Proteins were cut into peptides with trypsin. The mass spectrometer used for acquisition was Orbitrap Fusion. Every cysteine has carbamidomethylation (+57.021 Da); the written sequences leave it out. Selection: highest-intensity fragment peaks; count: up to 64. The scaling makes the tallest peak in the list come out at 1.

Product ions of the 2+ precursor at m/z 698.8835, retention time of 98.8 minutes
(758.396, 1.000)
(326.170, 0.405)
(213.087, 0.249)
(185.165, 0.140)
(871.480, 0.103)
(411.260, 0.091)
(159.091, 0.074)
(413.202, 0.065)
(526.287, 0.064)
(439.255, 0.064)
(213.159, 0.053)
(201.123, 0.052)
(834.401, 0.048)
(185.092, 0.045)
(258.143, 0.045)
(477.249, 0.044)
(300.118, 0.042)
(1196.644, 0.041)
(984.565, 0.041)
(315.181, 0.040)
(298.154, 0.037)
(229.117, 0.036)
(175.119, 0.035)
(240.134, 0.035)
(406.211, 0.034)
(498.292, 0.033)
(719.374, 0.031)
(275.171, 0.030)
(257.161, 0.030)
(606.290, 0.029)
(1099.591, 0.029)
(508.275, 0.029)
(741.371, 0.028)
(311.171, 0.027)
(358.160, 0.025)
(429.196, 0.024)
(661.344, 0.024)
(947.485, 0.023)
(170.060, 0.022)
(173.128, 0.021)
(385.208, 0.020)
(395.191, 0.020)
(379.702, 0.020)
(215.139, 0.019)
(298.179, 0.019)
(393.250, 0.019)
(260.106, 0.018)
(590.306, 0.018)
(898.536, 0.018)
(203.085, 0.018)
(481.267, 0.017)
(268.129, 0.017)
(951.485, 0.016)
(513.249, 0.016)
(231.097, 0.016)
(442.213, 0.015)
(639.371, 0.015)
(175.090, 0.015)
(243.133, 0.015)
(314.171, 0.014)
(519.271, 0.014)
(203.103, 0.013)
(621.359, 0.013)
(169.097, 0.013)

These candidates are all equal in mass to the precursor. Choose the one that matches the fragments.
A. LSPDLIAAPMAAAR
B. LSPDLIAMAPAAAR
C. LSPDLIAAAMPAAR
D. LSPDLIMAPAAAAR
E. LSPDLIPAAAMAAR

E, namely LSPDLIPAAAMAAR.

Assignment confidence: high, 99%
Matched peaks: 175.12: y1 +R | 519.27: y5 | 590.31: y6 +A | 661.34: y7 +A | 758.40: y8 +P | 379.70: y8 2+ | 871.48: y9 +I | 984.57: y10 +L | 1099.59: y11 +D | 1196.64: y12 +P | 201.12: b2 +LS | 298.18: b3 +P | 413.20: b4 +D | 526.29: b5 +L | 639.37: b6 +I | 741.37: y8-NH3 | 395.19: b4-H2O | 508.28: b5-H2O | 621.36: b6-H2O | 173.13: a2 | 385.21: a4 | 498.29: a5 | 169.10: internal-PA | 175.09: internal-AM-CO | 185.09: internal-SP | 203.09: internal-AM | 213.09: internal-PD | 229.12: internal-DL | 240.13: internal-PAA | 300.12: internal-SPD | 311.17: internal-PAAA | 326.17: internal-PDL | 439.26: internal-PDLI | 442.21: internal-PAAAM | 513.25: internal-PAAAMA
Probably co-isolated: LVWKPSTTTELDLEAMQK [z=3] - 213.16: b2 | 275.17: y2 | 406.21: y3 | 477.25: y4 | 606.29: y5 | 719.37: y6 | 834.40: y7 | 947.49: y8